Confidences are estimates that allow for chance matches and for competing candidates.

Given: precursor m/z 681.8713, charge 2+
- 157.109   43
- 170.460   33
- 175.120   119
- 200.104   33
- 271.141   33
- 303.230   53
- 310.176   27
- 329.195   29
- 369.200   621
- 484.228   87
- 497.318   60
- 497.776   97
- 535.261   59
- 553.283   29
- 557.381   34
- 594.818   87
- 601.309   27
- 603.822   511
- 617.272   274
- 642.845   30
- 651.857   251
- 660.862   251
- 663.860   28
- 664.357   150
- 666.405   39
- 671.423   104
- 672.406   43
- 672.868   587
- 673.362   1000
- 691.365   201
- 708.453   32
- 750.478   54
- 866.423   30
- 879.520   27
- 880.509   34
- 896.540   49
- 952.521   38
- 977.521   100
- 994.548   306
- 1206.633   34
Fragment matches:
y1-H2O+	157.109
y1+	175.120
y3+	369.200
y4+	484.228
b4+	497.318
b8++	497.776
b10++	594.818
y9++	603.822
prec-H2O++	672.868
prec-NH3++	673.362
b6+	750.478
y7+	866.423
b7+	879.520
b8-NH3+	977.521
b8+	994.548
y9+	1206.633
Peptide matches:
* GVK(+56.03)RPREDHGR, fairly high, 90%
Mods: propionylation on K3
Elemental formula: C56H95N23O17
Mass error: +0.3 ppm
Matched intensity: 67%
Precursor neutral mass: 1361.728 Da
Residues whose order the peaks leave open: G1-V2, K3-R4, P5-R6, H9-G10

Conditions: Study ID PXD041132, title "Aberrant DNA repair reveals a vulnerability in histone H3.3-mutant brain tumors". Species of origin: Homo sapiens. The sample: strain: U2OS; material: cells (histone gel bands from total extract). Protease: trypsin. The peptide ions were fragmented by HCD; the mass spectrometer was Q Exactive HF.